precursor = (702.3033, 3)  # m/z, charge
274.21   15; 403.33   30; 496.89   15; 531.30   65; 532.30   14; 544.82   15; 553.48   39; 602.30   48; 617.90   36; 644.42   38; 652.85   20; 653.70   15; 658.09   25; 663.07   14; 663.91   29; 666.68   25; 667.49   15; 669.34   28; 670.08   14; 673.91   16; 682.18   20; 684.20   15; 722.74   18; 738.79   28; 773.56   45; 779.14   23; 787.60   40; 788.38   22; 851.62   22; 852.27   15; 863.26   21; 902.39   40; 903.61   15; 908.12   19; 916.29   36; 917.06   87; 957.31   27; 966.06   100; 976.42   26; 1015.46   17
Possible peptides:
1) S[Phospho]RS[Phospho]EENINLEEIQEVR 0.99
Modifications: phosphorylation on S1 and phosphorylation on S3
Error: +0.3 ppm
Matched intensity: 62%
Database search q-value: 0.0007
Order not shown by the fragments: S1-N6
Fragment assignments: 274.21 y2, 403.33 y3, 531.30 y4, 644.42 y5, 773.56 y6, 902.39 y7, 1015.46 y8, 863.26 b6, 976.42 b7, 602.30 b9^2, 666.68 b10^2, 787.60 b12^2, 852.27 b13^2, 916.29 b14^2, 966.06 b15^2, 496.89 b8-98^2, 553.48 b9-98^2, 617.90 b10-98^2, 682.18 b11-98^2, 738.79 b12-98^2, 532.30 y4 13C

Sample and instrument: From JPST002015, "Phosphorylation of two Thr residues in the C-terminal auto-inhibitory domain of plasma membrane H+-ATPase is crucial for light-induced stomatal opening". The sample is from Arabidopsis thaliana. Guard cell protoplasts stopped with TCA; urea lysis, reduction/alkylation, Lys-C/trypsin digestion, phosphopeptide enrichment by HAMMOC (lactic acid-modified titania); nanoLC-MS/MS on C18, LTQ-Orbitrap, DDA top-10. Experimental condition: material: guard cell protoplasts; extract: phosphopeptides (HAMMOC enrichment). Protease for the digest: trypsin. The instrument in this experiment was LTQ Orbitrap. Fragment tolerance: 0.5 m/z.